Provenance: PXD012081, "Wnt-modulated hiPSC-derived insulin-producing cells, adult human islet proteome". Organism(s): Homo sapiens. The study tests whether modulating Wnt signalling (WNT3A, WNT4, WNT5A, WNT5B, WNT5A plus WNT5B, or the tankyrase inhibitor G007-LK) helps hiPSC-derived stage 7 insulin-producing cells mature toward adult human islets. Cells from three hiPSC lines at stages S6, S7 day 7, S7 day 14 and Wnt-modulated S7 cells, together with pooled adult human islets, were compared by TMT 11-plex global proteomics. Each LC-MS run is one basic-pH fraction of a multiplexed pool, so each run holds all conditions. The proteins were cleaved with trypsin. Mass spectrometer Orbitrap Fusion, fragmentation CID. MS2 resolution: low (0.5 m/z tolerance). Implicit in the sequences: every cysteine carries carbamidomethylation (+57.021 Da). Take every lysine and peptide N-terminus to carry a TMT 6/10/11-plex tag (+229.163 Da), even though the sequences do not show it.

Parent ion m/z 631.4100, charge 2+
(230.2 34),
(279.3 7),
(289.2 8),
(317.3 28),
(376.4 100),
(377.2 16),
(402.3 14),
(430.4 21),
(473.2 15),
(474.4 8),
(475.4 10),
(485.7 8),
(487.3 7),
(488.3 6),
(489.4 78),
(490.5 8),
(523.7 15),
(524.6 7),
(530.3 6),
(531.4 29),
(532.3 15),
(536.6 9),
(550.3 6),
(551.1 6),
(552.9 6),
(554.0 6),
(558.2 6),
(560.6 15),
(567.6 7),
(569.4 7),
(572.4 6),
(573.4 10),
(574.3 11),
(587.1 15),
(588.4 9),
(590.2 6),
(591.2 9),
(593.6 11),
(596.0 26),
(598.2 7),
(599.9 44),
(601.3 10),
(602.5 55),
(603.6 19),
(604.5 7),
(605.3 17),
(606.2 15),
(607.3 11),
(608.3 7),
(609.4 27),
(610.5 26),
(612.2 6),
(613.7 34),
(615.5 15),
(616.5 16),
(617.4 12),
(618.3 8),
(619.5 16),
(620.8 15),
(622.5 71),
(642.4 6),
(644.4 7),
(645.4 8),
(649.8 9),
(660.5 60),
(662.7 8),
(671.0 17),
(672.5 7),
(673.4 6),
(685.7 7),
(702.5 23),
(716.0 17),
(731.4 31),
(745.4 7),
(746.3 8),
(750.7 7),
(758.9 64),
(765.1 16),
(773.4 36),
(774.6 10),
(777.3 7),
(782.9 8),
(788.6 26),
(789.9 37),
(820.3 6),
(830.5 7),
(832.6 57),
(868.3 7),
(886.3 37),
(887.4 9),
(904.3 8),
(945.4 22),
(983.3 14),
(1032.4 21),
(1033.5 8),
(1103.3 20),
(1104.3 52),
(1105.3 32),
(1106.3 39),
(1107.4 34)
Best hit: SLTEILK
Probability: 50%
Close rivals: SITELLK, probability 50%
The I/L forms fit the peaks equally well.
Fragment annotation (best match): 289.2 (a(1)+), 317.3 (b(1)+), 376.4 (y(1)+), 377.2 (y(1)+ isotope), 402.3 (a(2)+), 430.4 (b(2)+), 489.4 (y(2)+), 490.5 (y(2)+ isotope), 531.4 (b(3)+), 602.5 (y(3)+), 603.6 (y(3)+ isotope), 622.5 (precursor-H2O++), 642.4 (b(4)-H2O+), 660.5 (b(4)+), 731.4 (y(4)+), 773.4 (b(5)+), 832.6 (y(5)+)